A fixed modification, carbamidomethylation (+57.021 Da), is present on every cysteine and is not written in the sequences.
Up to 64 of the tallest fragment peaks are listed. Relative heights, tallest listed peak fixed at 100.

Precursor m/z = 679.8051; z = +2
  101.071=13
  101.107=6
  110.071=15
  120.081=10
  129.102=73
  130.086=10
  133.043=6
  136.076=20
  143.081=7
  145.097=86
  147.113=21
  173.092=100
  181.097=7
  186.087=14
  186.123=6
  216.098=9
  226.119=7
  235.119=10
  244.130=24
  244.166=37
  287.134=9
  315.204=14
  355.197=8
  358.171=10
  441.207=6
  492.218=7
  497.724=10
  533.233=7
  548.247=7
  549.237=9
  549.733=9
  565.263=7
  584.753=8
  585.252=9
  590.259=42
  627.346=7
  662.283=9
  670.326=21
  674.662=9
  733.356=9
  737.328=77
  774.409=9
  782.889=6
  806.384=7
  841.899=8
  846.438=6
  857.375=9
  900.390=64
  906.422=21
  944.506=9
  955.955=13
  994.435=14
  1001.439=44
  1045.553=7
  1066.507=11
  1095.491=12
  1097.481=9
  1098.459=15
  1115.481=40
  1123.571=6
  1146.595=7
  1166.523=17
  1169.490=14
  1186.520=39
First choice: TAANTYFGCEPK (near certain, 99%)
Modified residues: only the fixed ones; Chemical formula: C59H87N15O20S; Theoretical neutral mass: 1357.5973 Da; Precursor mass error: -1.2 ppm; Share of listed intensity explained: 74%; Backbone bonds with an ion: 9 of 11; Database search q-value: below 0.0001; Measured neutral mass: 1357.596 Da; Residues the ladder does not order: T1-A2, C9-E10
Annotated peaks:
  101.071=13 <?>
  101.107=6 <K immonium>
  110.071=15 <?>
  120.081=10 <F immonium>
  129.102=73 <y1-H2O>
  130.086=10 <y1-NH3>
  133.043=6 <C(cam) immonium>
  136.076=20 <Y immonium>
  143.081=7 <internal-AA>
  145.097=86 <a2>
  147.113=21 <y1>
  173.092=100 <b2>
  181.097=7 <?>
  186.087=14 <internal-AN>
  186.123=6 <?>
  216.098=9 <internal-NT>
  226.119=7 <b3-H2O>
  235.119=10 <?>
  244.130=24 <b3>
  244.166=37 <y2>
  287.134=9 <internal-ANT>
  315.204=14 <?>
  355.197=8 <y3-H2O>
  358.171=10 <b4>
  441.207=6 <b5-H2O>
  492.218=7 <y8-H2O^2>
  497.724=10 <?>
  533.233=7 <y4>
  548.247=7 <?>
  549.237=9 <y9-H2O^2>
  549.733=9 <y9-NH3^2>
  565.263=7 <?>
  584.753=8 <y10-H2O^2>
  585.252=9 <y10-NH3^2>
  590.259=42 <y5>
  627.346=7 <?>
  662.283=9 <?>
  670.326=21 <?>
  674.662=9 <?>
  733.356=9 <?>
  737.328=77 <y6>
  774.409=9 <?>
  782.889=6 <?>
  806.384=7 <?>
  841.899=8 <?>
  846.438=6 <?>
  857.375=9 <?>
  900.390=64 <y7>
  906.422=21 <?>
  944.506=9 <?>
  955.955=13 <?>
  994.435=14 <?>
  1001.439=44 <y8>
  1045.553=7 <?>
  1066.507=11 <?>
  1095.491=12 <?>
  1097.481=9 <y9-H2O>
  1098.459=15 <y9-NH3>
  1115.481=40 <y9>
  1123.571=6 <?>
  1146.595=7 <?>
  1166.523=17 <?>
  1169.490=14 <y10-NH3>
  1186.520=39 <y10>

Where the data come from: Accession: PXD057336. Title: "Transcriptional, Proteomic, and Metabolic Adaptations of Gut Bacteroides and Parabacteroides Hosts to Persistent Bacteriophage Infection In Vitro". Peptides were produced with trypsin as the protease. Run on Orbitrap Exploris 480, fragmented with HCD.